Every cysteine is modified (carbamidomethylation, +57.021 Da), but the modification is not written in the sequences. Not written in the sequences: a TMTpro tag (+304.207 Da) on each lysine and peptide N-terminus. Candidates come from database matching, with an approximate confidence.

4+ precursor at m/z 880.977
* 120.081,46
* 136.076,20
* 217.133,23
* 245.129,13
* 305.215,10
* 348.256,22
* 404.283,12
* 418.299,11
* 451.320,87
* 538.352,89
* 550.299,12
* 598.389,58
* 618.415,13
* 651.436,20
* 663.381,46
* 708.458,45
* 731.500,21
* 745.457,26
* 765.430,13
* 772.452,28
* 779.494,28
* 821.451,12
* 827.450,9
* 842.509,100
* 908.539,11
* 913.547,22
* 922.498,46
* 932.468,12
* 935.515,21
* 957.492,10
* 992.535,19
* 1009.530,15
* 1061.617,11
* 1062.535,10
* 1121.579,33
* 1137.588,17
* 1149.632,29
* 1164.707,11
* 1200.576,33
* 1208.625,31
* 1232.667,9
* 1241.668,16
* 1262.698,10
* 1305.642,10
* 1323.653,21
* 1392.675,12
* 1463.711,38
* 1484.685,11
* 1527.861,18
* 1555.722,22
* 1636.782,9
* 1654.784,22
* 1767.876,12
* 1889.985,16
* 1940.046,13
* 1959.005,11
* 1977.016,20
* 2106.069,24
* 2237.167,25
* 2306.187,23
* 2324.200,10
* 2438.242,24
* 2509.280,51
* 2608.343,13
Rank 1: VLTLSEDSPYETLHSFISNAVAPFFK
Conf.: very high, 99%
Mods: only the fixed ones | Calculated mass: 3519.8787 Da | Explained intensity: 47% | Bond coverage: 16 of 25 | Order not shown by the fragments: L2-T3, S5-S8, P9-H14
What each peak is:
* 120.081,46 = imm(F)
* 136.076,20 = imm(Y)
* 217.133,23 = int. PF-CO
* 245.129,13 = int. PF
* 305.215,10 = intact tag
* 348.256,22 = ?
* 404.283,12 = b1
* 418.299,11 = ?
* 451.320,87 = y1
* 538.352,89 = ?
* 550.299,12 = ?
* 598.389,58 = y2
* 618.415,13 = b3
* 651.436,20 = ?
* 663.381,46 = ?
* 708.458,45 = ?
* 731.500,21 = b4
* 745.457,26 = y3
* 765.430,13 = ?
* 772.452,28 = ?
* 779.494,28 = ?
* 821.451,12 = ?
* 827.450,9 = ?
* 842.509,100 = y4
* 908.539,11 = ?
* 913.547,22 = y5
* 922.498,46 = ?
* 932.468,12 = ?
* 935.515,21 = ?
* 957.492,10 = ?
* 992.535,19 = ?
* 1009.530,15 = ?
* 1061.617,11 = ?
* 1062.535,10 = b16^2+
* 1121.579,33 = ?
* 1137.588,17 = ?
* 1149.632,29 = b8
* 1164.707,11 = ?
* 1200.576,33 = ?
* 1208.625,31 = ?
* 1232.667,9 = ?
* 1241.668,16 = ?
* 1262.698,10 = ?
* 1305.642,10 = ?
* 1323.653,21 = ?
* 1392.675,12 = ?
* 1463.711,38 = ?
* 1484.685,11 = ?
* 1527.861,18 = y11-NH3
* 1555.722,22 = ?
* 1636.782,9 = ?
* 1654.784,22 = ?
* 1767.876,12 = ?
* 1889.985,16 = b14
* 1940.046,13 = ?
* 1959.005,11 = b15-H2O
* 1977.016,20 = b15
* 2106.069,24 = b16-H2O
* 2237.167,25 = b17
* 2306.187,23 = b18-H2O
* 2324.200,10 = b18
* 2438.242,24 = b19
* 2509.280,51 = b20
* 2608.343,13 = b21

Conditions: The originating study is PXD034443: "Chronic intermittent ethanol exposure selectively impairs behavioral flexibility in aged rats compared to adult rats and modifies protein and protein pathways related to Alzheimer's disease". Species of origin: Rattus norvegicus. Recorded for this sample: material: hippocampus; time: aged (70 weeks old at start); tmt mix: ethanol gavage and water gavage rats; fraction: 2. The peptides result from digestion with trypsin. Data acquired on Q Exactive HF.